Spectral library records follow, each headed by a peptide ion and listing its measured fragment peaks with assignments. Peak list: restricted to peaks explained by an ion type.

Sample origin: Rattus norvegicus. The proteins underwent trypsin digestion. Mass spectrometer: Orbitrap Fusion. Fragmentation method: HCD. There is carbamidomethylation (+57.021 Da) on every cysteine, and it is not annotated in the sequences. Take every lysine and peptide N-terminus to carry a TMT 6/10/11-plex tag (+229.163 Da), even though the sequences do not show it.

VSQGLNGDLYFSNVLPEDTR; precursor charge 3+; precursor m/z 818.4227
120.081	2925 [immonium F]
136.076	4592 [immonium Y]
158.092	577 [y1-NH3]
172.072	544 [internal NG]
175.119	1514 [y1]
199.108	458 [internal PE-CO]
202.082	797 [internal SN]
227.103	638 [internal PE]
230.170	3276 [cleaved tag]
235.107	333 [internal FS]
259.140	561 [y2-NH3]
276.166	9360 [y2]
287.099	638 [internal NGD]
301.151	598 [internal SNV]
301.244	690 [a1]
329.239	1749 [b1]
342.130	862 [internal PED]
349.151	391 [internal FSN]
391.194	829 [y3]
416.271	1049 [b2]
516.335	457 [a3]
526.319	311 [b3-H2O]
544.329	1947 [b3]
584.324	592 [b4-NH3]
600.262	1088 [y5-NH3]
601.351	4792 [b4]
617.289	3767 [y5]
686.440	1265 [a5]
714.435	2710 [b5]
730.372	2242 [y6]
828.478	899 [b6]
829.441	567 [y7]
885.498	427 [b7]
943.483	741 [y8]
983.500	1285 [b8-NH3]
1000.525	10000 [b8]
1030.515	1544 [y9]
1085.615	610 [a9]
1113.609	2585 [b9]
1177.583	1137 [y10]
1248.675	317 [a10]
1276.671	693 [b10]
1340.647	490 [y11]
Conf.: 99%

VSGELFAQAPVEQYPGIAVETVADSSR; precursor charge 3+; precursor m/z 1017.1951
120.081	4114 [immonium F]
136.076	961 [immonium Y]
155.082	2013 [internal PG]
158.092	535 [y1-NH3]
169.134	4663 [internal PV-CO]
175.119	1360 [y1]
197.129	2366 [internal PV]
200.103	799 [internal AQ]
201.124	460 [internal TV]
229.118	734 [internal VE]
230.170	1937 [cleaved tag]
240.098	804 [internal EQ-H2O]
245.124	469 [y2-NH3]
258.109	709 [internal EQ]
262.151	421 [y2]
268.166	2111 [internal APV]
301.244	912 [a1]
318.145	409 [internal YPG]
326.171	2290 [internal PVE]
329.239	1740 [b1]
331.173	509 [y3-H2O]
339.203	2537 [internal PGIA]
349.183	6123 [y3]
397.209	460 [internal APVE]
416.272	878 [b2]
438.272	724 [internal PGIAV]
454.230	1626 [internal PVEQ]
464.210	648 [y4]
473.293	745 [b3]
535.248	849 [y5]
567.315	652 [internal PGIAVE]
574.341	1650 [a4]
602.336	8115 [b4]
617.292	408 [y6-NH3]
634.316	530 [y6]
687.425	1248 [a5]
715.420	10000 [b5]
735.364	1500 [y7]
834.493	1593 [a6]
862.488	6167 [b6]
864.406	1177 [y8]
905.530	424 [a7]
933.526	4175 [b7]
963.474	1214 [y9]
1033.589	1106 [a8]
1034.511	1989 [y10]
1061.584	4321 [b8]
1132.620	2333 [b9]
1204.616	739 [y12]
1283.659	459 [y13-H2O]
1301.670	5015 [y13]
1464.732	463 [y14]
Conf.: 99%

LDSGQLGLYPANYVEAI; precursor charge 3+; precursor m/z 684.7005
132.102	2043 [y1]
136.075	6621 [immonium Y]
141.102	1206 [internal PA-CO]
169.097	1265 [internal PA]
201.123	535 [internal VE-CO]
203.139	1560 [y2]
229.118	642 [internal VE]
230.170	2891 [cleaved tag]
250.118	1004 [internal NY-CO]
278.113	727 [internal NY]
283.140	6699 [internal PAN]
315.259	502 [a1]
343.254	1047 [b1]
377.182	707 [internal NYV]
446.203	3665 [internal YPAN]
458.281	2891 [b2]
545.273	671 [internal PANYV]
545.313	1193 [b3]
584.327	486 [b4-H2O]
602.335	3186 [b4]
702.400	2345 [a5]
730.394	9683 [b5]
843.478	2456 [b6]
883.479	590 [b7-NH3]
900.499	10000 [b7]
985.588	1428 [a8]
1013.584	5205 [b8]
1148.656	546 [a9]
1176.647	2012 [b9]
Conf.: 99%